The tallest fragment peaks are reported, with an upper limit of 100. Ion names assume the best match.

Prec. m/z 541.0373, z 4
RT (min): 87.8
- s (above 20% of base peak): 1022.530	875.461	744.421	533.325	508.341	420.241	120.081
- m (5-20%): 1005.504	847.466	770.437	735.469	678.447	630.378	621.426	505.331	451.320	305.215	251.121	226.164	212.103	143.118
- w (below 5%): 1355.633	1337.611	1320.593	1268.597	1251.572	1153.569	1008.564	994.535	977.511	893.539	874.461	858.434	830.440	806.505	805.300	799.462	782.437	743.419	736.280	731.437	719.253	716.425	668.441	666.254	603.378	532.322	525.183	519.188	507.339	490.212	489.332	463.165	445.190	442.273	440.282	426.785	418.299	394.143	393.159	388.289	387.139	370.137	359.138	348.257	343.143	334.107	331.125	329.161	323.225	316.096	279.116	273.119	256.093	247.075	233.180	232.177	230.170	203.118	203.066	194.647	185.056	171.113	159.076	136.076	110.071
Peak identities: y1 (451.320) | y1^2+ (226.164) | y2 (508.341) | y3 (621.426) | y4 (678.447) | y5 (735.469) | y6 (806.505) | y7 (893.539) | y8 (1008.564) | b1 (420.241) | b2 (533.325) | b3 (630.378) | b4 (744.421) | b5 (875.461) | b6 (1022.530) | b7 (1153.569) | b8 (1268.597) | b9 (1355.633) | b5-NH3 (858.434) | b6-NH3 (1005.504) | b8-NH3 (1251.572) | b9-H2O (1337.611) | a2 (505.331) | a4 (716.425) | a5 (847.466) | a6 (994.535) | GL-CO internal (143.118) | SA internal (159.076) | GL internal (171.113) | DS-H2O internal (185.056) | DS internal (203.066) | PN internal (212.103) | MD internal (247.075) | MF-CO internal (251.121) | SAGG internal (273.119) | MF internal (279.116) | MDS-H2O internal (316.096) | DSAG internal (331.125) | MDS internal (334.107) | PNM internal (343.143) | NMF internal (393.159) | FMD internal (394.143) | PNMF internal (490.212) | MFMD internal (525.183) | PNMFMD internal (736.280) | imm. F (120.081) | whole tag (305.215)
Peptide: [+304.2071]-DIPNMFMDSAGGLGK[+304.2071]
Estimated confidence: 99%
Modified residues: a TMTpro tag on the N-terminus and a TMTpro tag on K15
Formula: C82[13C]14H155N19[15N]4O28S2
Theoretical neutral mass: 2160.1204 Da
Intensity explained: 87%
Cleavages seen: 14 of 14
Species: Rattus norvegicus
Measured neutral mass: 2160.120 Da

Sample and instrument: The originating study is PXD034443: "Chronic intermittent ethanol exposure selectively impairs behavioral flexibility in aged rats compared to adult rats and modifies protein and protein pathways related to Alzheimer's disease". The sample was taken from Rattus norvegicus. The sample: material: hippocampus; time: aged (70 weeks old at start); tmt mix: ethanol gavage and water gavage rats; fraction: 8. The protein sample was treated with trypsin for digestion. Instrument of acquisition: Q Exactive HF.